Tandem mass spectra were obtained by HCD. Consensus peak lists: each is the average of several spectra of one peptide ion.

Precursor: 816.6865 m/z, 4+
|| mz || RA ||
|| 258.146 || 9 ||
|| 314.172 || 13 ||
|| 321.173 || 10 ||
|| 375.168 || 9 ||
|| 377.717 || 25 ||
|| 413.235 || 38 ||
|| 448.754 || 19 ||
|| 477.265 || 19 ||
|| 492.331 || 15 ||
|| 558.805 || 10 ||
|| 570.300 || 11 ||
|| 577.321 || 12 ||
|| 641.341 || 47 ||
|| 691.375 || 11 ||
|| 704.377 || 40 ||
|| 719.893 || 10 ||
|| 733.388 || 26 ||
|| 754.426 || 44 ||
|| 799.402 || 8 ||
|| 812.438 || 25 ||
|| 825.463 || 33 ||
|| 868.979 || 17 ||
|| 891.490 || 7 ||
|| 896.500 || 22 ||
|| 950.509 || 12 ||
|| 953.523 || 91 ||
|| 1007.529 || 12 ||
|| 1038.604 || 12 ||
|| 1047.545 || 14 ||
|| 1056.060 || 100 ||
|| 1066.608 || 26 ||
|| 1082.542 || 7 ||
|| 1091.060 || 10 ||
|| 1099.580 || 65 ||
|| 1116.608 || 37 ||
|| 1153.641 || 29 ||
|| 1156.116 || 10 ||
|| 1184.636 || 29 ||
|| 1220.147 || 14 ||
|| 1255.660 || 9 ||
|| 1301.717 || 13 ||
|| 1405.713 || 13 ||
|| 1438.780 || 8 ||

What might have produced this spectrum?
{"RLDNAALAAGISPNYINAHGKPQSISAETKR": 0.99}

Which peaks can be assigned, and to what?
1056.06: y19^2
953.52: b10
1099.58: y20^2
641.34: b6
754.43: b7
704.38: y19^3
413.24: b8^2
1116.61: y10
825.46: b8
1153.64: b12
1184.64: y22^2
1066.61: b11
733.39: y20^3
377.72: b7^2
812.44: y15^2
896.50: b9
477.27: b10^2
448.75: b9^2
868.98: y16^2
1220.15: y23^2
1047.55: y19-NH3^2
1301.72: y12
950.51: y17^2
577.32: b12^2
1007.53: y18^2
1038.60: a11
691.38: y6
570.30: b5
558.81: y10^2
719.89: y13^2
321.17: b6^2
1091.06: y20-NH3^2
1156.12: y21^2
1255.66: y24^2
258.15: int GIS
375.17: int PNY
1438.78: y13
891.49: y8